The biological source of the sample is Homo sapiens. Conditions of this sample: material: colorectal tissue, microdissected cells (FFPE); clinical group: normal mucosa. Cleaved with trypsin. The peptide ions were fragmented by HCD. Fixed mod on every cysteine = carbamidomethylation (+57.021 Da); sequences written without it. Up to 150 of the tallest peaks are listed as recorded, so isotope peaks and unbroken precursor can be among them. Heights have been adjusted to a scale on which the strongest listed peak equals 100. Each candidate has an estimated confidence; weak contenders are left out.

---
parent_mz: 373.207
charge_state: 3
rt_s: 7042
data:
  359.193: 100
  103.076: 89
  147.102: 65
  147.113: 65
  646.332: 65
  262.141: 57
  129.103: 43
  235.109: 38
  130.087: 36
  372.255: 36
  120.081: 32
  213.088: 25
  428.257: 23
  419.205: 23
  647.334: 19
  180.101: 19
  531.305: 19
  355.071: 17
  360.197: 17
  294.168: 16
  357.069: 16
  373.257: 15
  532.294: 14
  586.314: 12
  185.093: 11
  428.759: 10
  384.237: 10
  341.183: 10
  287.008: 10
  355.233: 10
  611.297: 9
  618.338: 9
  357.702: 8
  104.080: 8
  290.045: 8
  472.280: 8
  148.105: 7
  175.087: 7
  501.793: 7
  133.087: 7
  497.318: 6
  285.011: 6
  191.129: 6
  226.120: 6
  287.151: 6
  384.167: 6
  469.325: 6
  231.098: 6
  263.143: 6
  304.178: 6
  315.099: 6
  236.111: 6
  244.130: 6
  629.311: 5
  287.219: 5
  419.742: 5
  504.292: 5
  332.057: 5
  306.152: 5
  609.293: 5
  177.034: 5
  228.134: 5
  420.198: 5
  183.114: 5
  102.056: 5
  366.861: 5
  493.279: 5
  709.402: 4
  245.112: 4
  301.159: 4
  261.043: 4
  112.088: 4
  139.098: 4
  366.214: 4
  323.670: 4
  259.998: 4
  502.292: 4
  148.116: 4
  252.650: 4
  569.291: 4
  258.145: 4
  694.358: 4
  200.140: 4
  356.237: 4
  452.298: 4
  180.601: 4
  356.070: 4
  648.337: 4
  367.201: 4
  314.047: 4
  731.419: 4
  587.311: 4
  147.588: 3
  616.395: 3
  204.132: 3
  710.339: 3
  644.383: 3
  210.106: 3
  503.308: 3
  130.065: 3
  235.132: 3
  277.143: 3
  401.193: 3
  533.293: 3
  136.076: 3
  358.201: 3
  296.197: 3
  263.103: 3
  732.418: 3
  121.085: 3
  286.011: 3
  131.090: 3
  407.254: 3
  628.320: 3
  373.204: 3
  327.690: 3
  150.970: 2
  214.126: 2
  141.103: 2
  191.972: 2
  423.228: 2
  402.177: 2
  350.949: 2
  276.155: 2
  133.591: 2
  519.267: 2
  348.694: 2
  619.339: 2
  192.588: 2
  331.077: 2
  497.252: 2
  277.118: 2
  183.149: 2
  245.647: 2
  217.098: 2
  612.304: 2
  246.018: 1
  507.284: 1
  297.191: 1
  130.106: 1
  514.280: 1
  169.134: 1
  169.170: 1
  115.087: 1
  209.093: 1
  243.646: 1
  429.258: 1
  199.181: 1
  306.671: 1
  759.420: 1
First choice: DFRINLPDK
Assignment confidence: 0.99
Could also be: nothing close
Elemental formula: C50H80N14O15 | Theoretical neutral mass: 1116.5928 Da | Explained intensity: 57% | Source protein: Transmembrane protein 51 (TMEM51, Q9NW97) | Protein positions: 215-223 | Taxon: Homo sapiens | Measured neutral mass: 1116.599 Da | Stretches of unproven order: none
Peak identities: imm. R-NH3 112.09, imm. F 120.08, imm. F 13C 121.09, y1-H2O 129.10, y1-NH3 130.09, y1-H2O 13C 130.11, y1-NH3 13C 131.09, y1 147.11, y1 13C 148.12, y3²⁺ 180.10, y3²⁺ 13C 180.60, internal PD-CO 185.09, internal IN-CO 200.14, b3²⁺ 210.11, internal PD 213.09, internal IN 228.13, a2 235.11, a2 13C 236.11, y2-H2O 244.13, y2-NH3 245.11, y2 262.14, b2 263.10, y2 13C 263.14, internal FR 304.18, b5²⁺ 323.67, y3-H2O 341.18, y3 359.19, y3 13C 360.20, parent-H2O³⁺ 367.20, parent³⁺ 373.20, internal RIN 384.24, b3-H2O 401.19, b3-NH3 402.18, b3 419.21, y7-NH3²⁺ 419.74, y7²⁺ 428.26, y7²⁺ 13C 428.76, y7²⁺ 13C2 429.26, y4 472.28, y8-NH3²⁺ 493.28, internal RINL 497.32, y8²⁺ 501.79, y8²⁺ 13C 502.29, a4 504.29, b4-H2O 514.28, internal FRIN 531.31, b4 532.29, b4 13C 533.29, y5-NH3 569.29, a5 618.34, a5 13C 619.34, b5-H2O 628.32, b5-NH3 629.31, b5 646.33, b5 13C 647.33, b5 13C2 648.34, a6 731.42, a6 13C 732.42, b6 759.42